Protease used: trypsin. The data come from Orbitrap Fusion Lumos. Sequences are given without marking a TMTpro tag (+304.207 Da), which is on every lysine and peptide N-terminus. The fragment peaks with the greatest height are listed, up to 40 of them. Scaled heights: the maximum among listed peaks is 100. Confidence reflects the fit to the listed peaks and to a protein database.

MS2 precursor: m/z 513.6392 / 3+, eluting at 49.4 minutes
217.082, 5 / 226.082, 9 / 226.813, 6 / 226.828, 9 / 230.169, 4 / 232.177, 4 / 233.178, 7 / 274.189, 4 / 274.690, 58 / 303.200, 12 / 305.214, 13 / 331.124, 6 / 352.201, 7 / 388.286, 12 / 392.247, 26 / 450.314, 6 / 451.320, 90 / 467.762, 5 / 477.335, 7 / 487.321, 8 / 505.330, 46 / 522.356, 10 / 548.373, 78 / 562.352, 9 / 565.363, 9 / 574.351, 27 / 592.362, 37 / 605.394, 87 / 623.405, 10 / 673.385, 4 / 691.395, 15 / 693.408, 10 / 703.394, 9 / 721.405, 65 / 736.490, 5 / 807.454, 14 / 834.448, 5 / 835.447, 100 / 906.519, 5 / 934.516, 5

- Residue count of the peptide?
  9 residues long.

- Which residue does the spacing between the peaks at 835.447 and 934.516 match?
  It works out to 99.069, which fits valine (V) (residue mass 99.068).

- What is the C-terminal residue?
  Lysine, K.

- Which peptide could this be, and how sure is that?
  SISENVGPK (prob. 99%)

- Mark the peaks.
  217.082,internal-SE
274.690,y2^2+
303.200,y3^2+
305.214,tag ion
331.124,internal-SEN
392.247,b1
451.320,y1
477.335,a2
487.321,b2-18
505.330,b2
548.373,y2
574.351,b3-18
592.362,b3
605.394,y3
693.408,a4
703.394,b4-18
721.405,b4
807.454,a5
835.447,b5
906.519,a6
934.516,b6